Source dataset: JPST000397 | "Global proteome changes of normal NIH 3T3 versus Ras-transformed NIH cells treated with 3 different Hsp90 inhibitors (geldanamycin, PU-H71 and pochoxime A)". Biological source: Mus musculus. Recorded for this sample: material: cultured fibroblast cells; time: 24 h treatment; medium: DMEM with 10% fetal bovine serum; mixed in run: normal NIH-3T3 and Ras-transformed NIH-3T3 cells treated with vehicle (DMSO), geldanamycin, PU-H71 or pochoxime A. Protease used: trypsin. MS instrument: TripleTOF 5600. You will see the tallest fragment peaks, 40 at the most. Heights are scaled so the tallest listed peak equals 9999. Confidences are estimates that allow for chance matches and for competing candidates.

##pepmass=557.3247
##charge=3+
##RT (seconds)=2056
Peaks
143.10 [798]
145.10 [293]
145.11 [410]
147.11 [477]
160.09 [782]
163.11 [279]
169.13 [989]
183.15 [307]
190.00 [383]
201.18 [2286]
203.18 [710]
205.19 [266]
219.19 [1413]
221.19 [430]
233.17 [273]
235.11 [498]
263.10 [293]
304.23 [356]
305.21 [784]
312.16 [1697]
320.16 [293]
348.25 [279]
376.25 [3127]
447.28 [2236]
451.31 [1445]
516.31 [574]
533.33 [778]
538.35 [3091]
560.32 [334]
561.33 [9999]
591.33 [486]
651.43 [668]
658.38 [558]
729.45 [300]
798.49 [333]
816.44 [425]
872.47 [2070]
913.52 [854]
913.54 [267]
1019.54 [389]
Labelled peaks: int DF-28 at 235.11, int DF at 263.10, intact tag at 305.21, int PVD at 312.16, a1 at 348.25, b1 at 376.25, b2 at 447.28, y1 at 451.31, a3 at 533.33, y2 at 538.35, b3 at 561.33, y3 at 651.43, b4 at 658.38, y4 at 798.49, b6 at 872.47, y5 at 913.54, b7 at 1019.54
Interpretation: [iTRAQ8plex]-AANPVDFLSK[iTRAQ8plex] [confident]
Modifications: an iTRAQ 8-plex tag on the N-terminus and an iTRAQ 8-plex tag on K10
Chemical formula: C62[13C]14H124N18[15N]2O21
Calculated monoisotopic mass: 1668.9660 Da
Mass error: -8.2 ppm
Matched intensity: 68%
Bonds covered: 9 of 9
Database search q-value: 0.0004
Protein match: pre-rRNA 2'-O-ribose RNA methyltransferase FTSJ3 (Ftsj3, Q9DBE9)
Protein positions: 260-269
Residues whose order the peaks leave open: none